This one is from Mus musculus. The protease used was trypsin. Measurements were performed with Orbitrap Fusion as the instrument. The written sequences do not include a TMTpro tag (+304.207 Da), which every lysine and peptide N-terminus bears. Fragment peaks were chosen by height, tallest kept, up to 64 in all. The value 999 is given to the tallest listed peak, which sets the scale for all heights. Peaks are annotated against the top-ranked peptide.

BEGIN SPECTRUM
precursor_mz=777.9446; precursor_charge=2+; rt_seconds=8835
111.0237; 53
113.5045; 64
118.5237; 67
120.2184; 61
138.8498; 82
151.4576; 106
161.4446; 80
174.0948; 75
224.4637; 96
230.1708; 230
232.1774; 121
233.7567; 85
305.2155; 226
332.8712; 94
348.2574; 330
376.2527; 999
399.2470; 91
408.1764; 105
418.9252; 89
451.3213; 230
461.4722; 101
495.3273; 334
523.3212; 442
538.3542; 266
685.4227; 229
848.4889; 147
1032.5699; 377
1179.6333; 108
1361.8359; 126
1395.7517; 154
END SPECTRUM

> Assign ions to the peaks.
| m/z | ion |
|---|---|
| 451.3213 | y1 +K |
| 538.3542 | y2 +S |
| 685.4227 | y3 +F |
| 848.4889 | y4 +Y |
| 1032.5699 | y6 +PS |
| 1179.6333 | y7 +F |
| 376.2527 | b1 +A |
| 523.3212 | b2 +F |
| 348.2574 | a1 |
| 495.3273 | a2 |
| 305.2155 | whole tag |

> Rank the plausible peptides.
AFPSYFSK - 0.99

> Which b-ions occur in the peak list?
b1 and b2.